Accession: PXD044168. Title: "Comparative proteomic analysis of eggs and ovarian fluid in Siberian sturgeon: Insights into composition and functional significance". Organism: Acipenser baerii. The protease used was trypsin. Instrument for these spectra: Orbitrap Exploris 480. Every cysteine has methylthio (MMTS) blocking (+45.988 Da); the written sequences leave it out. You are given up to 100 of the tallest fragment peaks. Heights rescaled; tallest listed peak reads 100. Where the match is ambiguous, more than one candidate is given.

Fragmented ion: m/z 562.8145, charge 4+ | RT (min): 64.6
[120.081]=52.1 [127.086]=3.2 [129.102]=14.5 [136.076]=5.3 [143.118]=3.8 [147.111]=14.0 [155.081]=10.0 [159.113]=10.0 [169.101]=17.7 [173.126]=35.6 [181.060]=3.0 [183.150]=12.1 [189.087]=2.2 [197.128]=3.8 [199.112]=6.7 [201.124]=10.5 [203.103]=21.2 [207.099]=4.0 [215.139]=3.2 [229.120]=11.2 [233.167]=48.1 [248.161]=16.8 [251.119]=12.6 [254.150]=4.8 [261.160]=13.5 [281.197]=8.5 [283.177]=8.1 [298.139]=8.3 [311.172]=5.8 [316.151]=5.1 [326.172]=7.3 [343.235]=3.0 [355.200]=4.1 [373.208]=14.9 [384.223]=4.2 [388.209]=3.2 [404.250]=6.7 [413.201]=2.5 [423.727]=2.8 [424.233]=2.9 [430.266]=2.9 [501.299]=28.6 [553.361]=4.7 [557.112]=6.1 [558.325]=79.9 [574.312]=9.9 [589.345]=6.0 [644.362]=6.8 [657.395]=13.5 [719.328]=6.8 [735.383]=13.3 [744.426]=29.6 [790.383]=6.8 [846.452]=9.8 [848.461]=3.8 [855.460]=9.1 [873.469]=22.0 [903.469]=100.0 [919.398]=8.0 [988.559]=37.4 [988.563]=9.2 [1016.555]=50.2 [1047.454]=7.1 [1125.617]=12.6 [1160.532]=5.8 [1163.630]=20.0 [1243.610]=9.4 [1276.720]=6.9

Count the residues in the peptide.
The peptide has 23 residues.

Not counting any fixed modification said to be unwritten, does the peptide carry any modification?
None to report.

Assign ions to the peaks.
147.111 y1 +K
248.161 y2 +T
404.250 y4 +GV
501.299 y5 +P
558.325 y6 +G
657.395 y7 +V
744.426 y8 +S
873.469 y9 +E
261.160 b2 +LF
1163.630 b12
1276.720 b13 +I
129.102 y1-H2O
855.460 y9-H2O
1125.617 y12-NH3
233.167 a2
254.150 internal VGP
298.139 internal VES-H2O
311.172 internal VGPG
316.151 internal VES
355.200 internal PGVT
589.345 internal PAILGH
120.081 imm. F

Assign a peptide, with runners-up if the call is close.
LFPAILGHEGAGIVESVGPGVTK (prob. 0.99)

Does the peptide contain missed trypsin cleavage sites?
The peptide contains none.

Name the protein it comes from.
S-(hydroxymethyl)glutathione dehydrogenase (AOXY_G468, A0AAD8LVE2, Acipenser oxyrinchus), residues 62 to 84.